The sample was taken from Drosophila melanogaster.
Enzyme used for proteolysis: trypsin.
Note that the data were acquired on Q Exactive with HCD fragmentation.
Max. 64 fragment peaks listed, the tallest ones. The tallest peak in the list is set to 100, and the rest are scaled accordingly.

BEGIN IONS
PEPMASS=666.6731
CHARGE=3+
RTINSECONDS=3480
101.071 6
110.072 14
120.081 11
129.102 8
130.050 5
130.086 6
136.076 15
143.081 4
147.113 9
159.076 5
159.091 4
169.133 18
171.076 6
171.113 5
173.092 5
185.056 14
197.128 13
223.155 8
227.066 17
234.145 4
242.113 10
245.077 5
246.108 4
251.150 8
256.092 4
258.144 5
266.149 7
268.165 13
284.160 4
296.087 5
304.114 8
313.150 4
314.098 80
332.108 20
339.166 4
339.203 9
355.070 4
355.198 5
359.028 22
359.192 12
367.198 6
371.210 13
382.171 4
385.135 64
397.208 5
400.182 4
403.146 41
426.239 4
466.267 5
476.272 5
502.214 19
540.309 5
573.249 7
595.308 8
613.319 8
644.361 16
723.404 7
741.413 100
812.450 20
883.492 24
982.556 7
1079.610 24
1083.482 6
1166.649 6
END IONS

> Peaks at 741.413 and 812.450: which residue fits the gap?
A difference of 71.037 is observed; it matches alanine (A), residue mass 71.037.

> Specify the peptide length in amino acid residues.
Its length is 21 residues.

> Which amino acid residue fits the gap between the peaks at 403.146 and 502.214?
The interval measures 99.068 and matches valine (V), residue mass 99.068.

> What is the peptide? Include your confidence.
1. [Acetyl]-SDSAVATSASPVAAPPATVEK (near certain)

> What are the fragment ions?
{"y1-H2O": 129.102, "b1": 130.050, "y1-NH3": 130.086, "int AA": 143.081, "y1": 147.113, "int SA": 159.076, "int PV-CO": 169.133, "int AV": 171.113, "int AT": 173.092, "int PV": 197.128, "b2-H2O": 227.066, "b2": 245.077, "int SAS": 246.108, "y2-H2O": 258.144, "int APP": 266.149, "int PVA": 268.165, "int SPV": 284.160, "a3": 304.114, "b3-H2O": 314.098, "b3": 332.108, "int PVAA": 339.203, "int ASPV": 355.198, "int VATS": 359.192, "int PPAT": 367.198, "y7²⁺": 371.210, "b4-H2O": 385.135, "b4": 403.146, "int PPATV": 466.267, "y4": 476.272, "b5": 502.214, "y11²⁺": 540.309, "b6": 573.249, "int PPATVE": 595.308, "y6": 644.361, "y7-H2O": 723.404, "y7": 741.413, "y8": 812.450, "y9": 883.492, "y10": 982.556, "y11": 1079.610, "y12": 1166.649}

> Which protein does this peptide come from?
Histone H1 (His1, P02255), residues 2 to 22 (shared; other genes: 5).

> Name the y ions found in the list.
y1, y4, y6, y7, y8, y9, y10, y11 and y12.